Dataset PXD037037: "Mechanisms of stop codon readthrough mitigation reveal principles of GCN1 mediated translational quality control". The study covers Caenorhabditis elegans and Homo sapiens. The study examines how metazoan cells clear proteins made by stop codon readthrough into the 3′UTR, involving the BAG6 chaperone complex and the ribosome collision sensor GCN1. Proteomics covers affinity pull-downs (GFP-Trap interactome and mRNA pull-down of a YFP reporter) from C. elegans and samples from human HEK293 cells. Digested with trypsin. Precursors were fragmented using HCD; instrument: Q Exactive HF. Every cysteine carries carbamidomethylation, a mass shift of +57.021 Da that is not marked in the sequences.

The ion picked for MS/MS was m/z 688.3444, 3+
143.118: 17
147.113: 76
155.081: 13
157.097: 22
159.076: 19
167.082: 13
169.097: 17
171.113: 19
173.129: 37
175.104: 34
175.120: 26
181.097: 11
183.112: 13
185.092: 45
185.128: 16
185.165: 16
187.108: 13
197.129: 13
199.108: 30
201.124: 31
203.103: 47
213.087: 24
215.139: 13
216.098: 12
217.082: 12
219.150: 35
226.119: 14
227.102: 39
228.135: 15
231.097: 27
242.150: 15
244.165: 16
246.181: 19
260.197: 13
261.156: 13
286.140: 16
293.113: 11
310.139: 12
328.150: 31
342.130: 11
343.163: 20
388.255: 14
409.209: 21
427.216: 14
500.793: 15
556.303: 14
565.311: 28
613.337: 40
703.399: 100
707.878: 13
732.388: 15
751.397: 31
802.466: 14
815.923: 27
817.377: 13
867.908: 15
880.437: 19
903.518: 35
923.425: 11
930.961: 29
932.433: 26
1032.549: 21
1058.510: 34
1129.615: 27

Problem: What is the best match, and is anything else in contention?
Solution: TTTEESAEVDDRELVAAVK
Est. probability: 0.99
Runners-up: n/a

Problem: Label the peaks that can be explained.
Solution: 147.113 y1 | 185.092 b2-H2O | 203.103 b2 | 242.150 internal VAA | 244.165 y5++ | 246.181 y2 | 286.140 b3-H2O | 388.255 y4 | 500.793 y9++ | 707.878 y13++ | 751.397 y14++ | 815.923 y15++ | 880.437 y16++ | 930.961 y17++

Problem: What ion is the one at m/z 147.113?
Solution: That's y1 at m/z 147.113, in other words the last residue (K), charge 1+.